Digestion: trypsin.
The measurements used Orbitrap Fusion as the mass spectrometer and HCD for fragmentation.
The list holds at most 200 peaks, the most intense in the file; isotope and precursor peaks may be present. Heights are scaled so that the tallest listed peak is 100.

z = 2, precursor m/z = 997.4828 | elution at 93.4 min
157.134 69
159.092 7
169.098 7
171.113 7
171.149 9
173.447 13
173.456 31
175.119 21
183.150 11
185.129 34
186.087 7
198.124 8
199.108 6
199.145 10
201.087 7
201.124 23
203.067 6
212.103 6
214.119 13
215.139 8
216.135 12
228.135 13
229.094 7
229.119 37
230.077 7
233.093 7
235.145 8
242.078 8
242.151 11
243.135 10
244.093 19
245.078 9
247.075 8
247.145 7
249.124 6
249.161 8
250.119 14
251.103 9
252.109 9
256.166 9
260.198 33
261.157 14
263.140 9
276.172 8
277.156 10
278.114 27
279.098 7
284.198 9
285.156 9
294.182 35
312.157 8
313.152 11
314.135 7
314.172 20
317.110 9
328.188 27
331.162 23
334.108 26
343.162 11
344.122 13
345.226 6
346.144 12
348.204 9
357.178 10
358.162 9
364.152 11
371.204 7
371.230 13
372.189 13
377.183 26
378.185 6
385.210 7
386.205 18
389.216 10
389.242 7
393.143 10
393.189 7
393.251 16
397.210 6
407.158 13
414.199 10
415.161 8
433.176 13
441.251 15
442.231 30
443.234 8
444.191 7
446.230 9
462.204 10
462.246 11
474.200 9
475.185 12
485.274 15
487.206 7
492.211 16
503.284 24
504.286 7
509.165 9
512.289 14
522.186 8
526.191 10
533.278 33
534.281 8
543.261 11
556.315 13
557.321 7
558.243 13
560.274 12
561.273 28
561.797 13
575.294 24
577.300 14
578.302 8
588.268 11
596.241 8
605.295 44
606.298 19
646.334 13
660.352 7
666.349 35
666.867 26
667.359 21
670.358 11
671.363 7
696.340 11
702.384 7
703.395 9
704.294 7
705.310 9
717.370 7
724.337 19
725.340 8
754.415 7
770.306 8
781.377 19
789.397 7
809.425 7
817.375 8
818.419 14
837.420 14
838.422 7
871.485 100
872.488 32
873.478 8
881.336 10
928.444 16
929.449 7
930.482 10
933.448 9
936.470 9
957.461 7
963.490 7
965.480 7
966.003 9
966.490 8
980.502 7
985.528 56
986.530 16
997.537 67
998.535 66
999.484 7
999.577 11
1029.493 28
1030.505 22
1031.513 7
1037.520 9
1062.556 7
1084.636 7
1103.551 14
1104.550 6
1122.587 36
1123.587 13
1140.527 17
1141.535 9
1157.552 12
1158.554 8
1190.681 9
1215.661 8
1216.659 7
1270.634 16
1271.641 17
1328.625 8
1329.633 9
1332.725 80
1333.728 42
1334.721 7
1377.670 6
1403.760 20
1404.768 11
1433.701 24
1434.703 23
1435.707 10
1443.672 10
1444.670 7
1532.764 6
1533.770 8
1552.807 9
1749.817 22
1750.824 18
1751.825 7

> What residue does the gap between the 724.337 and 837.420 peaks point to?
A residue mass of 113.084, that of leucine or isoleucine (L/I), matches the observed gap of 113.083.

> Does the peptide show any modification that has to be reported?
The answer is no.

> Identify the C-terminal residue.
Lysine, i.e. K.

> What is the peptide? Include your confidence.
{"KSDMVYLQTFDYNELK": 0.99}

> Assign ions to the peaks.
260.198 y2, 389.242 y3, 503.284 y4, 666.349 y5, 781.377 y6, 928.444 y7, 1029.493 y8, 1157.552 y9, 1270.634 y10, 1433.701 y11, 1532.764 y12, 216.135 b2, 331.162 b3, 462.204 b4, 561.273 b5, 724.337 b6, 837.420 b7, 965.480 b8, 1328.625 b11, 371.230 y3-H2O, 485.274 y4-H2O, 1140.527 y9-NH3, 198.124 b2-H2O, 199.108 b2-NH3, 313.152 b3-H2O, 314.135 b3-NH3, 444.191 b4-H2O, 543.261 b5-H2O, 533.278 a5, 696.340 a6, 809.425 a7, 504.286 y4 M+1, 534.281 a5 M+1, 725.340 b6 M+1, 838.422 b7 M+1, 929.449 y7 M+1, 966.490 b8 M+1, 1030.505 y8 M+1, 1031.513 y8 M+2, 1141.535 y9-NH3 M+1, 1158.554 y9 M+1, 1271.641 y10 M+1, 1329.633 b11 M+1, 1434.703 y11 M+1, 1435.707 y11 M+2, 1533.770 y12 M+1

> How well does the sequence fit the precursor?
The computed m/z is 997.4824; the error is therefore +0.4 ppm.

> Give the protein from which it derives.
glycerophosphodiester phosphodiesterase (glpQ, D5REY0), residues 195 to 210.

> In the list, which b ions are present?
b2, b3, b4, b5, b6, b7, b8 and b11.